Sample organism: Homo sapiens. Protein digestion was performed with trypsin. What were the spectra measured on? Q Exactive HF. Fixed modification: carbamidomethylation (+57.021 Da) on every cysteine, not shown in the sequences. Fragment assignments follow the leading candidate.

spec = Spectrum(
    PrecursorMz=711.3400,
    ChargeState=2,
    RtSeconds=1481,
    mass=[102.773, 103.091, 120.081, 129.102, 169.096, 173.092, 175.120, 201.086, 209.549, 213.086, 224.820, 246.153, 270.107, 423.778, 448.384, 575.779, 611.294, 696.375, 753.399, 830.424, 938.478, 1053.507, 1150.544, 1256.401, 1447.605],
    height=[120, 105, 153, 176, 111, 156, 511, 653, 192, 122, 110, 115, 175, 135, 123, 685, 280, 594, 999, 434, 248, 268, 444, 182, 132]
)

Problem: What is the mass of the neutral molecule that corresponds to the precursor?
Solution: Take the m/z, subtract 1.00728, multiply what remains by 2, and you get 1420.665 Da.

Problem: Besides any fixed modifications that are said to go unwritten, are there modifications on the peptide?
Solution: No modification to report.

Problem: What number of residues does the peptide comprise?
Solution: 15 residues long.

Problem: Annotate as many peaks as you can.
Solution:
m/z 753.399: y_8
m/z 575.779: y_12(2+)
m/z 201.086: b_2
m/z 696.375: y_7
m/z 175.120: y_1
m/z 1150.544: y_12
m/z 611.294: y_13(2+)
m/z 1053.507: y_11
m/z 938.478: y_10
m/z 270.107: internal PDG
m/z 173.092: a_2
m/z 213.086: internal PD
m/z 246.153: y_2
m/z 169.096: internal AP

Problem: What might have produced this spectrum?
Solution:
* AEAPDGQGPGPQAAR, near certain

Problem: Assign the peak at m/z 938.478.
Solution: The m/z 938.478 peak is y_10, meaning the last 10 residues (GQGPGPQAAR), charge 1+.

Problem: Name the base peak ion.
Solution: The identity of the m/z 753.399 peak is y_8: the last 8 residues (GPGPQAAR), charge 1+.

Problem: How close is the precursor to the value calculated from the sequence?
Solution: We calculate m/z 711.3420, so the error is -2.9 ppm.

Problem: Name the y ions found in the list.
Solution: y1, y2, y7, y8, y10, y11, y12 and y13.